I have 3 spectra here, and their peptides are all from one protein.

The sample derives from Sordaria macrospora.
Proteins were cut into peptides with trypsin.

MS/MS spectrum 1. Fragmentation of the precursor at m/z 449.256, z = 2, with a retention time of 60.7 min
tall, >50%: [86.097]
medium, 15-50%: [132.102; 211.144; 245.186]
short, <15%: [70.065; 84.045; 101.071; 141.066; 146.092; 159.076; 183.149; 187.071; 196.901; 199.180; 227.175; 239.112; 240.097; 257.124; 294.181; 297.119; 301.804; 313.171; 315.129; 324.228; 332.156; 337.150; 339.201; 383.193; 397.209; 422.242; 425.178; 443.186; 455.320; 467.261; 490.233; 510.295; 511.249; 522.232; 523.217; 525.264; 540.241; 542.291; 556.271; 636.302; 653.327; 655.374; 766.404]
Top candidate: GEQQPLLI
Posterior probability: 0.99
Identified fragments: immonium L/I 86.097 | y1 132.102 | y2 245.186 | int PL 211.144 | b4 443.186 | b2 187.071 | int QQ 257.124 | immonium P 70.065 | int PL-CO 183.149 | b3 315.129 | int PLL 324.228 | immonium Q 101.071 | a2 159.076 | y4 455.320 | b5 540.241 | b6 653.327 | immonium E-H2O 84.045 | b4-H2O 425.178 | b5-NH3 523.217 | y2-H2O 227.175 | int QPL 339.201 | b6-NH3 636.302 | b3-H2O 297.119 | int QQPL 467.261 | b7 766.404 | b5-H2O 522.232

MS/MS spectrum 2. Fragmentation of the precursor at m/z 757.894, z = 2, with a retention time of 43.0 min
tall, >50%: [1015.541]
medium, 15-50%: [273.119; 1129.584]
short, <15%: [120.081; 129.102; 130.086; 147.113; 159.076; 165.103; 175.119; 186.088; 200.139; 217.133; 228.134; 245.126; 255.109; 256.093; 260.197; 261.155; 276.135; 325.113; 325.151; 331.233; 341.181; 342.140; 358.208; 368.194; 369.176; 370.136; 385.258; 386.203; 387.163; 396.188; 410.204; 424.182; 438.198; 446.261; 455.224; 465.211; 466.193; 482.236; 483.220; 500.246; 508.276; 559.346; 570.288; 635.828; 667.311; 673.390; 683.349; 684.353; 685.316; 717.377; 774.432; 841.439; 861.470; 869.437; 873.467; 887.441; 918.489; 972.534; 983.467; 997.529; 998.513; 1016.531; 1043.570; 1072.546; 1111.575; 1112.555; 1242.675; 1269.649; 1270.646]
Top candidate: SANLNPGSTNLDALK
Posterior probability: 0.99
Identified fragments: y10 1015.541 | b3 273.119 | y11 1129.584 | b4 386.203 | y9 918.489 | int NL 228.134 | a4 358.208 | b2 159.076 | b5-NH3 483.220 | y10++ 508.276 | b5 500.246 | int NL-CO 200.139 | y8 861.470 | y10-H2O 997.529 | a3 245.126 | y12 1242.675 | y7 774.432 | y1 147.113 | y6 673.390 | y11-NH3 1112.555 | int PGSTNL 570.288 | y4 446.261 | y1-H2O 129.102 | y3 331.233 | y11-H2O 1111.575 | b4-NH3 369.176 | y10-NH3 998.513 | b5-H2O 482.236 | y5 559.346 | int AN 186.088 | y2 260.197 | b4-H2O 368.194 | b3-H2O 255.109 | y1-NH3 130.086 | b3-NH3 256.093

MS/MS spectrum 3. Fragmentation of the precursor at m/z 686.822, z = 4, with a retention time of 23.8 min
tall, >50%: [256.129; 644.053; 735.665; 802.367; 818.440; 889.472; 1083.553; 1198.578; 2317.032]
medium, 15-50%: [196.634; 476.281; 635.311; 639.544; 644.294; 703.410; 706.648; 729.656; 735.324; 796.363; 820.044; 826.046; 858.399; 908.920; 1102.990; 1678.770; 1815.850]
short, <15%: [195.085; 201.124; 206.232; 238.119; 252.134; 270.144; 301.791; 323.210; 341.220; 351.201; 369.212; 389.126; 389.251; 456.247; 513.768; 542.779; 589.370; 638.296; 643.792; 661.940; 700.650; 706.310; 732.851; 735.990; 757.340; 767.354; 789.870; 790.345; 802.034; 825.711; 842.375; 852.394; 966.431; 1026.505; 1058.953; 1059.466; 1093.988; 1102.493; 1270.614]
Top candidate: ATPASLSGEDHTNGHAN[Deamidated]GHADNLSTLR
Posterior probability: 0.99
Identified fragments: y10 1083.553 | y8 889.472 | y22 2317.032 | y21+++ 13C 735.665 | int PAS 256.129 | y11 1198.578 | y7 818.440 | y6 703.410 | y16 1678.770 | y4 476.281 | y17 1815.850 | y21+++ 735.324 | y18+++ 644.294 | y12++ 635.311 | y23+++ 802.034 | int PASL 369.212 | int PAS-H2O 238.119 | y20+++ 706.310 | y5 589.370 | y21++ 1102.493 | y20++ 1058.953 | int PASLS 456.247 | int GH 195.085 | b3 270.144 | int SL 201.124 | y21-NH3++ 1093.988 | y24+++ 825.711 | y9++ 513.768 | y3 389.251 | b3-H2O 252.134 | int SGED 389.126

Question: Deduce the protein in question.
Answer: Reticulon-like protein (SMACR_00989, A0A8S8ZN34).

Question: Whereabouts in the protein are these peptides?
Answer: SANLNPGSTNLDALK (21-35), ATPASLSGEDHTNGHANGHADNLSTLR (295-321), GEQQPLLI (354-361).

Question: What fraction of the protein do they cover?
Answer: 14% of the protein: 50 of 361 residues.